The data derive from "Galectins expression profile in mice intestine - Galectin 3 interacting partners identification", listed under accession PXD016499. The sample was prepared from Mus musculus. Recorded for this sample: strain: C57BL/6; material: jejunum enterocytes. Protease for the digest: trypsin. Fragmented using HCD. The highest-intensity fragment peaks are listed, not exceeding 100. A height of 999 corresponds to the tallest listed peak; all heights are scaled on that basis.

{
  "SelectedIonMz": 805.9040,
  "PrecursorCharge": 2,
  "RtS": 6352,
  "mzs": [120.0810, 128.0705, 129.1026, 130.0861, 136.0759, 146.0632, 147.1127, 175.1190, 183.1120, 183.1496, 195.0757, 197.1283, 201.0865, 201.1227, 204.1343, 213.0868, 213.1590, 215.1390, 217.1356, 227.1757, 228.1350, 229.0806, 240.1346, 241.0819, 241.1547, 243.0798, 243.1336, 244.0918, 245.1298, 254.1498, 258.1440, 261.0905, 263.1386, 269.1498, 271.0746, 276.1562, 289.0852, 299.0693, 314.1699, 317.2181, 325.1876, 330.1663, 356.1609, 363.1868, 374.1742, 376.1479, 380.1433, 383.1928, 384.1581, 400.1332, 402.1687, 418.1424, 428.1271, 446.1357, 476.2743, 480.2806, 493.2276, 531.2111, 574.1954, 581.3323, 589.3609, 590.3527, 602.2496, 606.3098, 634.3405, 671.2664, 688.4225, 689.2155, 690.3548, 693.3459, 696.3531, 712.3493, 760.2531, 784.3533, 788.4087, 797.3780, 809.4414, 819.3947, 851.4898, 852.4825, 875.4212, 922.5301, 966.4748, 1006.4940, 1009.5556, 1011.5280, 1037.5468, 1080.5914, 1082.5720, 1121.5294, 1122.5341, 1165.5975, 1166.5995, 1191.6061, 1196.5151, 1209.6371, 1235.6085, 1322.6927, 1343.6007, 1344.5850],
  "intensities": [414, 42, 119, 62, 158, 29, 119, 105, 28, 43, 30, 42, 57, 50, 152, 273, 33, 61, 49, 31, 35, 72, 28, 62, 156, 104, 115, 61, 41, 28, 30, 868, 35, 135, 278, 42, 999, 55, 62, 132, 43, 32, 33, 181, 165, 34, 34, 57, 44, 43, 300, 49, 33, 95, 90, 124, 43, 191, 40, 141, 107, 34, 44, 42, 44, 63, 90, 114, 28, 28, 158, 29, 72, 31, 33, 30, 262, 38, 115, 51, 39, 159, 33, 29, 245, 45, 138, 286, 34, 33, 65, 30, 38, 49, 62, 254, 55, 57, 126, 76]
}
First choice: [Delta:H(2)C(2)]-DM[Oxidation]LEASILDTYLGK 85%
Modified residues: an acetaldehyde adduct on the N-terminus and oxidation on M2
Theoretical neutral mass: 1609.7909 Da
Mass error: +1.6 ppm
Bonds covered: 12 of 13
Neutral mass: 1609.793 Da
Fragment matches:
  289.09 b2
  261.09 a2
  402.17 b3
  1080.59 y10
  271.07 b2-H2O
  809.44 y7
  1209.64 y11
  1009.56 y9
  531.21 b4
  374.17 a3
  922.53 y8
  696.35 y6
  136.08 Y immonium
  204.13 y2
  581.33 y5
  317.22 y3
  480.28 y4
  147.11 y1
  129.10 y1-H2O
  243.13 internal LE
  671.27 b6-H2O
  130.09 y1-NH3
  314.17 internal LEA
  215.14 internal LE-CO
  201.09 internal EA
  201.12 internal SI
  384.16 b3-H2O
  602.25 b5
  493.23 internal LDTY
  380.14 internal DTY
  966.47 b9-CH4SO
  330.17 internal LDT
  227.18 internal IL
  784.35 b7-H2O
  183.11 internal SI-H2O